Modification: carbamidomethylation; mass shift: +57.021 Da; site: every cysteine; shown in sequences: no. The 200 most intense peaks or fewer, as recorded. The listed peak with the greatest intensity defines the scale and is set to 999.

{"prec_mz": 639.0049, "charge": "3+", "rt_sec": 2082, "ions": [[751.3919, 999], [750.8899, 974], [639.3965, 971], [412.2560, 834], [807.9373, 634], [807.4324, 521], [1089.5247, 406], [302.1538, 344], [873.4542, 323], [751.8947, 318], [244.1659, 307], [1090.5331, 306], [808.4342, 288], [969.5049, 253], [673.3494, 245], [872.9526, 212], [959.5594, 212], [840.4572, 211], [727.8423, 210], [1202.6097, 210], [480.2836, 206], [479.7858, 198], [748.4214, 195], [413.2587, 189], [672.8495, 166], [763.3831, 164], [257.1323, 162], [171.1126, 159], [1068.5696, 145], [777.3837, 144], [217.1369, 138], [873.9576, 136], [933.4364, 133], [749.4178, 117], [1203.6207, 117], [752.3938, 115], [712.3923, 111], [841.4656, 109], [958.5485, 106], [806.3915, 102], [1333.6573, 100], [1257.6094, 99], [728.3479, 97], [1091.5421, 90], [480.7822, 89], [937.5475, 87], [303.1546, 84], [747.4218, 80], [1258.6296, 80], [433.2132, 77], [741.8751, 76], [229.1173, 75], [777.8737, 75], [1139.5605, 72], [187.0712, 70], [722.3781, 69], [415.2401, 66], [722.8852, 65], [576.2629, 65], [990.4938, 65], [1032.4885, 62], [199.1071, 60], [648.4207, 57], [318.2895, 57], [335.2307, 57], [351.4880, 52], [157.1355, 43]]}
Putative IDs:
  GLMLGVEFVEGAGKDPAPK | 99%
Chemical formula: C86H139N21O26S | Error: +0.4 ppm | Order not fixed by the main ion series: G1-L2, E7-F8, G11-D15, P16-A17, P18-K19
Interpreted peaks: 171.1126: b2+ | 187.0712: internal-EG | 229.1173: internal-VE | 244.1659: y2+ | 302.1538: b3+ | 303.1546: b3+ 13C | 412.2560: y4+ | 413.2587: y4+ 13C | 415.2401: b4+ | 672.8495: y13++ | 673.3494: y13++ 13C | 722.3781: y14++ | 722.8852: y14++ 13C | 750.8899: y15++ | 751.3919: y15++ 13C | 751.8947: y15++ 13C2 | 752.3938: y15++ 13C3 | 807.4324: y16++ | 807.9373: y16++ 13C | 808.4342: y16++ 13C2 | 840.4572: y9+ | 841.4656: y9+ 13C | 872.9526: y17++ | 873.4542: y17++ 13C | 873.9576: y17++ 13C2 | 969.5049: y10+ | 1068.5696: y11+

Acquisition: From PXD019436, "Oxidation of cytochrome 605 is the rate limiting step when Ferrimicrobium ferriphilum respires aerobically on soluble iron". Material from Ferrimicrobium acidiphilum DSM 19497 was analysed. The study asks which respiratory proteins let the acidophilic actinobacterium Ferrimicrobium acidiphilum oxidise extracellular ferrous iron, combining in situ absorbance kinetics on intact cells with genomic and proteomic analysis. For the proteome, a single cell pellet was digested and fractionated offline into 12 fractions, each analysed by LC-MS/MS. Sample conditions: strain: DSM 19497; material: cells. Digest: trypsin. Run on Orbitrap Fusion, fragmented with HCD.